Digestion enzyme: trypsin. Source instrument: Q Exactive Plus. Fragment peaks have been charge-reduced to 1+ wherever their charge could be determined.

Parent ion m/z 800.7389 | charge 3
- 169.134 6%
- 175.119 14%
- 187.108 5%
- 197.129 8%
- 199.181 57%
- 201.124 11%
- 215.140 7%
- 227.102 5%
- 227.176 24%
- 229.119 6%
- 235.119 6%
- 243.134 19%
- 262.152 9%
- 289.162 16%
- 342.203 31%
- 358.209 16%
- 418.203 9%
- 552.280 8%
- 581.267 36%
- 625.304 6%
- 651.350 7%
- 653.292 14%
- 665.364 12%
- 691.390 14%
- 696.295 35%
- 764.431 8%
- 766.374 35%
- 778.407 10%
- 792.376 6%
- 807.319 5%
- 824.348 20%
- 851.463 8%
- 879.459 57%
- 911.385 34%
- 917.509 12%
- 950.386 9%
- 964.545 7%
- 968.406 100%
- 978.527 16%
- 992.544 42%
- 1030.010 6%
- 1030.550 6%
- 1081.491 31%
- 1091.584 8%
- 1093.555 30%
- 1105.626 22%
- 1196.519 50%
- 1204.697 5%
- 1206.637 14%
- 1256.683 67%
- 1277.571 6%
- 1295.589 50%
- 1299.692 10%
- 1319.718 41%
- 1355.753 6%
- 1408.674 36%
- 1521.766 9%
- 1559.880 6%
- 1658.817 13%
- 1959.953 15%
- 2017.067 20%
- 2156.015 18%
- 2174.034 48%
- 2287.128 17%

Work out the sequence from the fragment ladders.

The precursor at m/z 800.7389 with charge 3+ has a neutral mass of 2399.195 Da.

The y series is read from the C-terminus and starts from water plus a proton (19.018):
y1 175.119: +156.101 = R
y2 289.162: +114.043 = N
y3 418.203: +129.041 = E
y4 581.267: +163.064 = Y
y5 696.295: +115.028 = D
y6 824.348: +128.053 = Q
y7 911.385: +87.037 = S
y8 968.406: +57.021 = G
y9 1081.491: +113.085 = L/I
y10 1196.519: +115.028 = D
y11 1295.589: +99.070 = V
y12 1408.674: +113.085 = L/I
y13 1521.766: +113.092 = L/I
y14 1658.817: +137.051 = H
y? 1959.953: +301.136 = a gap, not read here
y? 2174.034: +214.081 = possibly D + V
y? 2287.128: +113.094 = L/I
From the end of the y ladder to the whole peptide (MH+): 113.07 = L/I

b-ion ladder, read starting at the N-terminus, from a single proton (1.007):
b2 227.176: +226.169 = possibly L/I + L/I
b3 342.203: +115.027 = D
b? 879.459: +537.256 = a gap, not read here
b? 992.544: +113.085 = L/I
b? 1105.626: +113.082 = L/I
b? 1204.697: +99.071 = V
b? 1319.718: +115.021 = D

Between the cleavages of b 342.203 and y 1959.953, by the precursor mass: 99.05 = V

Putting the steps together: LLDV<gap 301.136>HLLVDLGSQDYENR. This is not a full sequence. Leu and Ile weigh the same, so both are written L.

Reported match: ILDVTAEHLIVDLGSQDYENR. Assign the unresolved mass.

301.136 Da is TAE, whose residues add up to 301.127.
Its calculated mass is 2399.197 Da, and the precursor gives 2399.195.

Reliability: near certain, 99%
Assignments: 175.119: y1, 199.181: a2, 201.124: internal-VT, 227.176: b2, 229.119: internal-LD, 289.162: y2, 342.203: b3, 418.203: y3, 581.267: y4, 696.295: y5, 824.348: y6, 851.463: a8, 879.459: b8, 911.385: y7, 964.545: a9, 968.406: y8, 992.544: b9, 1030.010: y18 2+, 1081.491: y9, 1105.626: b10, 1196.519: y10, 1204.697: b11, 1277.571: y11-H2O, 1295.589: y11, 1319.718: b12, 1408.674: y12, 1521.766: y13, 1658.817: y14, 1959.953: y17, 2156.015: y19-H2O, 2174.034: y19, 2287.128: y20